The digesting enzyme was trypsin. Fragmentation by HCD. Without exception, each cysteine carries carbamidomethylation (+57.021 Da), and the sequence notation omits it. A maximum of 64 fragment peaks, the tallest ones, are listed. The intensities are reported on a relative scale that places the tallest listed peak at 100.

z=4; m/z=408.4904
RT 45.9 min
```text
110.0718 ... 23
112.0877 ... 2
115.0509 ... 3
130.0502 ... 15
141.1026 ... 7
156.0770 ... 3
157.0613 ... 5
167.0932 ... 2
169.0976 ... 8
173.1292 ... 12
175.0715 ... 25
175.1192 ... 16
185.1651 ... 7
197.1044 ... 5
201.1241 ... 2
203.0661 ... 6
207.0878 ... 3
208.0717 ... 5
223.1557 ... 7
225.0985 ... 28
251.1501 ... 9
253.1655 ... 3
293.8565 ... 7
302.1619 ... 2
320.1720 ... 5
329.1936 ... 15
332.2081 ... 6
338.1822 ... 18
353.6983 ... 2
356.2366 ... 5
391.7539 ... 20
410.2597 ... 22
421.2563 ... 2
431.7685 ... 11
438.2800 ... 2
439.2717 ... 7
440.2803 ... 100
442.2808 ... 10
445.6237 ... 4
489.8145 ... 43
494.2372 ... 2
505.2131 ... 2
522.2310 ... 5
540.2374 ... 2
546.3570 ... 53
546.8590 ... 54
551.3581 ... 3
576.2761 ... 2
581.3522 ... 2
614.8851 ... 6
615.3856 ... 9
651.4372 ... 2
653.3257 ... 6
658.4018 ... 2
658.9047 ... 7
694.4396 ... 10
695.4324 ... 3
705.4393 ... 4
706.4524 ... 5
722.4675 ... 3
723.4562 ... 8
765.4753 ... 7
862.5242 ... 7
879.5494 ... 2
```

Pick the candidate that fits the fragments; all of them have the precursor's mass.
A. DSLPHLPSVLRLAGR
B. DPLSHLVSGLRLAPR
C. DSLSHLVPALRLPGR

Candidate C, DSLSHLVPALRLPGR.

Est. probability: 99%
Interpreted peaks:
110.0718 → Imm-H
112.0877 → Imm-R-NH3
141.1026 → int(PA-CO)
169.0976 → int(PA)
173.1292 → int(SL-CO)
175.0715 → a2
175.1192 → y1
197.1044 → int(SH-CO)
201.1241 → int(SL)
203.0661 → b2
207.0878 → int(SH-H2O)
223.1557 → int(HL-CO)
225.0985 → int(SH)
251.1501 → int(HL)
293.8565 → y8³⁺
320.1720 → int(LSH-H2O)
329.1936 → y3
338.1822 → int(LSH)
356.2366 → y6²⁺
391.7539 → y7²⁺
410.2597 → y11³⁺
431.7685 → y8-NH3²⁺
438.2800 → int(PALR)
439.2717 → y12³⁺
440.2803 → y8²⁺
442.2808 → y4
489.8145 → y9²⁺
522.2310 → b5-H2O
540.2374 → b5
546.3570 → y10²⁺
546.8590 → y10²⁺ M+1
581.3522 → y5-NH3
614.8851 → y11²⁺
615.3856 → y11²⁺ M+1
653.3257 → b6
658.4018 → y12²⁺
694.4396 → y6-NH3
765.4753 → y7-NH3
862.5242 → y8-NH3
879.5494 → y8